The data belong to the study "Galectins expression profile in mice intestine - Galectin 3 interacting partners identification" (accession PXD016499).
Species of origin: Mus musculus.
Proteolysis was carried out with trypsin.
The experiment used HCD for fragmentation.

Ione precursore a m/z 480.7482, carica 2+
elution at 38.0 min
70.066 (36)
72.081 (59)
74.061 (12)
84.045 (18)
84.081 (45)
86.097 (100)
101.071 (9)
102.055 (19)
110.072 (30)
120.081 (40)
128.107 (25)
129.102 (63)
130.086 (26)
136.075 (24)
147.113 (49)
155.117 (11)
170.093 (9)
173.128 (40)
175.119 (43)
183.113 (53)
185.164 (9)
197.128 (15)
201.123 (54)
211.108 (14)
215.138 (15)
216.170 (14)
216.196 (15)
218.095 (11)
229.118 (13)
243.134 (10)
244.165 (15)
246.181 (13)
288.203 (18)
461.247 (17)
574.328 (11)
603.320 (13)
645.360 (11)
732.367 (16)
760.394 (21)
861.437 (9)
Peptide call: [+42.0106]-SVELEDVK
Confidence in the match: low
Assignments:
70.066 (36) = none
72.081 (59) = V immonium
74.061 (12) = none
84.045 (18) = E-H2O immonium
84.081 (45) = K-NH3 immonium
86.097 (100) = L/I immonium
101.071 (9) = none
102.055 (19) = a1
110.072 (30) = none
120.081 (40) = none
128.107 (25) = none
129.102 (63) = y1-H2O
130.086 (26) = y1-NH3
136.075 (24) = none
147.113 (49) = y1
155.117 (11) = none
170.093 (9) = none
173.128 (40) = none
175.119 (43) = none
183.113 (53) = none
185.164 (9) = none
197.128 (15) = none
201.123 (54) = a2
211.108 (14) = b2-H2O
215.138 (15) = none
216.170 (14) = none
216.196 (15) = none
218.095 (11) = none
229.118 (13) = b2
243.134 (10) = none
244.165 (15) = none
246.181 (13) = y2
288.203 (18) = none
461.247 (17) = none
574.328 (11) = none
603.320 (13) = none
645.360 (11) = none
732.367 (16) = y6
760.394 (21) = none
861.437 (9) = none